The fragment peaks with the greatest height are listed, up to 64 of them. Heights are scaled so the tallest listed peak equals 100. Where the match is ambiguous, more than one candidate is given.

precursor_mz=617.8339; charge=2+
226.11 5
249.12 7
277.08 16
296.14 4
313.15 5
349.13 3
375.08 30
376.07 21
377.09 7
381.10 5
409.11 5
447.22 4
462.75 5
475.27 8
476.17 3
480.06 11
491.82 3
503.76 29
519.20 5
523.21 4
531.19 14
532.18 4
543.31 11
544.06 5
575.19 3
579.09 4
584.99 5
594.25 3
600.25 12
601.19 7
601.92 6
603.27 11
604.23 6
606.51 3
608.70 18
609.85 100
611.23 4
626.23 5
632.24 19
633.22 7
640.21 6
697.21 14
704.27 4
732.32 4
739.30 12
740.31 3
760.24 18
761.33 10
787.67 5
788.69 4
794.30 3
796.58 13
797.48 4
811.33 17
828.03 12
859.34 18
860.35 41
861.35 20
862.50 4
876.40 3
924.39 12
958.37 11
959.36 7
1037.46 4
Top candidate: IYVVQTRPQM, 0.95
Mods: none | Calculated mass: 1233.6540 Da | Observed mass: 1233.653 Da | Order taken from the database: I1-Y2, P8-Q9
Peak identities:
mz,ion
249.12,a2
277.08,b2
375.08,y3
447.22,a4
475.27,b4
476.17,b4 isotope
531.19,y4
532.18,y4 isotope
543.31,b9 2+
603.27,b5
604.23,b5 isotope
608.70,prec-H2O 2+
632.24,y5
633.22,y5 isotope
704.27,b6
760.24,y6
761.33,y6 isotope
859.34,y7
860.35,b7
861.35,b7 isotope
958.37,y8
959.36,y8 isotope

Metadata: The proteins were cleaved with trypsin. Peptides were fragmented with CID. Low-resolution MS/MS; allow 0.5 m/z on fragment masses.